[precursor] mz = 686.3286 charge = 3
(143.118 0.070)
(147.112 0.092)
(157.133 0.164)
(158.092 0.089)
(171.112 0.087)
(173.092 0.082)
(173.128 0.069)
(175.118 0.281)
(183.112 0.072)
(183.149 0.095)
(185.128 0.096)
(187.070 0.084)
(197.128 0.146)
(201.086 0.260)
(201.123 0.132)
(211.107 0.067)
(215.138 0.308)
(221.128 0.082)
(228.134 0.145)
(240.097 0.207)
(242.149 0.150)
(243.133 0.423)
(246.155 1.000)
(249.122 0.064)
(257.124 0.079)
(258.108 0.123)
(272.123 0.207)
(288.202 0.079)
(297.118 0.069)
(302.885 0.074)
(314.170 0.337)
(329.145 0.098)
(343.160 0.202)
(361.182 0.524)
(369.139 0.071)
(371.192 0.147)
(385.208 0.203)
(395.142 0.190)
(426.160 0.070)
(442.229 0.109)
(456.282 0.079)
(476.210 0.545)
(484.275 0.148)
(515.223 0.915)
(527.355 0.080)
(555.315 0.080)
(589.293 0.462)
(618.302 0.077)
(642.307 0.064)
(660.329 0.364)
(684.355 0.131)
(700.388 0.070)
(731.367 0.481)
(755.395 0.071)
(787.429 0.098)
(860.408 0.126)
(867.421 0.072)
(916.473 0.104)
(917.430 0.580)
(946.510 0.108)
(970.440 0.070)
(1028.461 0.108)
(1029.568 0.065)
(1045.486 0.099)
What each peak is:
- y1 +R, 175.118
- y2 +A, 246.155
- y3 +D, 361.182
- y4 +N[Deamidated], 476.210
- y5 +L, 589.293
- y6 +A, 660.329
- y7 +A, 731.367
- y8 +E, 860.408
- y9 +G, 917.430
- y10 +Q, 1045.486
- b2 +LE, 243.133
- b3 +A, 314.170
- b4 +A, 385.208
- b5 +V, 484.275
- b6 +A, 555.315
- b7 +E, 684.355
- b8 +A, 755.395
- y1-NH3, 158.092
- y10-NH3, 1028.461
- a2, 215.138
- a5, 456.282
- int AV-CO, 143.118
- int AL-CO, 157.133
- int AV, 171.112
- int EA-CO, 173.092
- int AL, 185.128
- int GE, 187.070
- int EA, 201.086
- int EQ-H2O, 240.097
- int AAV, 242.149
- int QQ, 257.124
- int EQ, 258.108
- int EAA, 272.123
- int AEQ, 329.145
- int EAAV, 371.192
Best match: LEAAVAEAEQQGEAALN[Deamidated]DAR
Confidence: near certain, 99%
Other contenders: none found
Chemical formula: C84H137N25O35; Calculated mass: 2055.9709 Da; Precursor mass error: -3.4 ppm; Bonds covered: 17 of 19; Order taken from the database: L1-E2, E9-Q10

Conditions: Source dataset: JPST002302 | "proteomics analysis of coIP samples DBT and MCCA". Organism(s): Mus musculus. The sample: treatment: anti-MCCA antibody pull-down. enzyme=trypsin. The instrument was Q Exactive, and the fragmentation method was HCD.